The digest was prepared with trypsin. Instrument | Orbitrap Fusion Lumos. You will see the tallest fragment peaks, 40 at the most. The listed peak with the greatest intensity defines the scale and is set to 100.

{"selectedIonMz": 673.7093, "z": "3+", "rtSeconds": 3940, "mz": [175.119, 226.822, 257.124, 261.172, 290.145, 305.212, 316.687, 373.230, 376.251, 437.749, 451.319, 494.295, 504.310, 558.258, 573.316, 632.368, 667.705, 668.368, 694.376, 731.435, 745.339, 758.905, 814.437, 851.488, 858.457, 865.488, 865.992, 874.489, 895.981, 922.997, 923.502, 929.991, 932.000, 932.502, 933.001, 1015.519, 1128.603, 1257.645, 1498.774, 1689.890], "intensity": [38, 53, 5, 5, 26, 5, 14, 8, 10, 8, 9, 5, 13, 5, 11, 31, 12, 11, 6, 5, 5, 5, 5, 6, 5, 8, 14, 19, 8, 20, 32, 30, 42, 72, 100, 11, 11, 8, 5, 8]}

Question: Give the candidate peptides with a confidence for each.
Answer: (+304.21)-AQQIELASSVIREDR [very strong, 99%]

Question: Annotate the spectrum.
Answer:
175.119: y1
290.145: y2
305.212: tag ion
376.251: b1
504.310: b2
558.258: y4-NH3
573.316: y10(2+)
632.368: b3
667.705: p-H2O(3+)
694.376: y12(2+)
865.488: b13(2+)
865.992: b13(2+)+i
874.489: b5
922.997: b14(2+)
923.502: b14(2+)+i
1015.519: y9-NH3
1257.645: y11-NH3
1498.774: y13-NH3